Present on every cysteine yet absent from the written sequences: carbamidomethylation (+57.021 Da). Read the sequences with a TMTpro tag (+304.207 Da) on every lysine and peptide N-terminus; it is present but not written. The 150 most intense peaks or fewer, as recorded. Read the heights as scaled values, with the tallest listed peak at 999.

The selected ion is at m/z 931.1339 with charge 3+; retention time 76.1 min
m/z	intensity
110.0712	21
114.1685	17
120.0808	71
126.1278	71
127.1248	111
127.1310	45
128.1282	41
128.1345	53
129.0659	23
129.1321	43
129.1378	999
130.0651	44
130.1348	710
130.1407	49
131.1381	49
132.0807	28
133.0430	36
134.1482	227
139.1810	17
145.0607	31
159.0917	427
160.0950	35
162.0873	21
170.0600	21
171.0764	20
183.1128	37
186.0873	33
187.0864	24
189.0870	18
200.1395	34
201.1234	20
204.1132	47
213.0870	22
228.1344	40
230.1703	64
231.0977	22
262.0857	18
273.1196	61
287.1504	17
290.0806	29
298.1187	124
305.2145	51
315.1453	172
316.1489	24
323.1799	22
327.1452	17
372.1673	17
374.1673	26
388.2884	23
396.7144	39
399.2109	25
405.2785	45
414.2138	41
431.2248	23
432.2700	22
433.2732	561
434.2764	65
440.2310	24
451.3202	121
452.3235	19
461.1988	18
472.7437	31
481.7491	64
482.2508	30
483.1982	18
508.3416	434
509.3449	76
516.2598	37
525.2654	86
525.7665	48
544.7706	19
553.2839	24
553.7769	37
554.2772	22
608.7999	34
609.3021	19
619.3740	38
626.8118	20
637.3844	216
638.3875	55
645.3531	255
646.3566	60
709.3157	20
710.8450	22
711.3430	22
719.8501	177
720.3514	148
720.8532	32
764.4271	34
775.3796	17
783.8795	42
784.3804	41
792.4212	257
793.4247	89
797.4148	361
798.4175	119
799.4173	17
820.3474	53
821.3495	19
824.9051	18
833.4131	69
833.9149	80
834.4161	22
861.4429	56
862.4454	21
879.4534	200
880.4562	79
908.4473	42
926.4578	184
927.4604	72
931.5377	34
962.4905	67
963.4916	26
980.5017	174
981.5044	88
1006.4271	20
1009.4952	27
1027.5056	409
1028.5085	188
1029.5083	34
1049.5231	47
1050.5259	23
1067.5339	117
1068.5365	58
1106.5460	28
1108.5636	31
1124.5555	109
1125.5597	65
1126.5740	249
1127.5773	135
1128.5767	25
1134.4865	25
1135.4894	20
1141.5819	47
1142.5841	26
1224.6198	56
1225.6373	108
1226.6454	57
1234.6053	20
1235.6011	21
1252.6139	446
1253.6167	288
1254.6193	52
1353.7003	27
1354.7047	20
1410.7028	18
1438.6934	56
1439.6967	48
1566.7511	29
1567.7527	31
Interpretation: QPDFSTSGQWQVVTECEGK
Confidence in the match: secure
Also possible: -
Elemental formula: C109[13C]14H189N27[15N]4O40S
Precursor mass error: +0.7 ppm
Matched intensity: 83%
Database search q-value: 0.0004
From protein: Flavin-containing monooxygenase 5 (Fmo5, P97872)
Residues: 117-135
Observed mass: 2790.380 Da
Peak assignments: 129.1378 (reporter), 130.1348 (reporter), 433.2732 (b1+), 1252.6139 (b9+), 508.3416 (y2+), 159.0917 (imm W), 1027.5056 (y6+), 797.4148 (y4+), 1253.6167 (b9+ 13C), 792.4212 (b4+), 645.3531 (b3+), 1126.5740 (y7+), 134.1482 (reporter), 637.3844 (y3+), 879.4534 (b5+), 1028.5085 (y6+ 13C), 926.4578 (y5+), 980.5017 (b6+), 315.1453 (int QW), 1127.5773 (y7+ 13C), 451.3202 (y1+), 798.4175 (y4+ 13C), 1067.5339 (b7+), 127.1248 (reporter), 1124.5555 (b8+), 1225.6373 (y8+), 793.4247 (b4+ 13C), 981.5044 (b6+ 13C), 880.4562 (b5+ 13C), 509.3449 (y2+ 13C), 927.4604 (y5+ 13C), 126.1278 (reporter), 120.0808 (imm F), 962.4905 (b6-H2O+), 434.2764 (b1+ 13C), 1125.5597 (b8+ 13C), 273.1196 (int SGQ), 646.3566 (b3+ 13C), 1068.5365 (b7+ 13C), 1226.6454 (y8+ 13C), 861.4429 (b5-H2O+), 1438.6934 (b10+), 1224.6198 (a9+), 638.3875 (y3+ 13C), 128.1345 (reporter), 1254.6193 (b9+ 13C2), 305.2145 (tag ion), 130.1407 (reporter), 131.1381 (reporter), 1439.6967 (b10+ 13C), 1049.5231 (b7-H2O+), 127.1310 (reporter), 405.2785 (a1+), 129.1321 (reporter), 908.4473 (y5-H2O+), 414.2138 (int WQV), 128.1282 (reporter), 228.1344 (int QV), 619.3740 (y3-H2O+), 183.1128 (int VT-H2O), 133.0430 (imm C(cam)), 160.0950 (imm W 13C), 764.4271 (a4+), 200.1395 (int QV-CO), 1029.5083 (y6+ 13C2), 186.0873 (int GQ), 1108.5636 (y7-H2O+), 145.0607 (int SG), 1567.7527 (b11+ 13C), 290.0806 (int EC), 1566.7511 (b11+), 1106.5460 (b8-H2O+), 1009.4952 (y6-H2O+), 1353.7003 (y9+), 374.1673 (int TSGQ), 963.4916 (b6-H2O+ 13C), 399.2109 (y4++), 1128.5767 (y7+ 13C2), 316.1489 (int QW 13C), 1050.5259 (b7-H2O+ 13C), 231.0977 (int TE), 213.0870 (int PD), 862.4454 (b5-H2O+ 13C), 1235.6011 (b9-H2O+ 13C), 171.0764 (int ST-H2O), 1234.6053 (b9-H2O+), 201.1234 (int VT), 1354.7047 (y9+ 13C), 452.3235 (y1+ 13C), 189.0870 (int ST), 1410.7028 (a10+), 262.0857 (int EC-CO), 287.1504 (int QW-CO), 799.4173 (y4+ 13C2), 372.1673 (int GQW)

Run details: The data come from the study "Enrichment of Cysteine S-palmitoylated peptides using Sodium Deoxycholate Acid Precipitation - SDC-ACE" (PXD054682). The study's record names Acyrthosiphon pisum and Mus musculus. The proteins were cleaved with trypsin. The fragments were produced by HCD.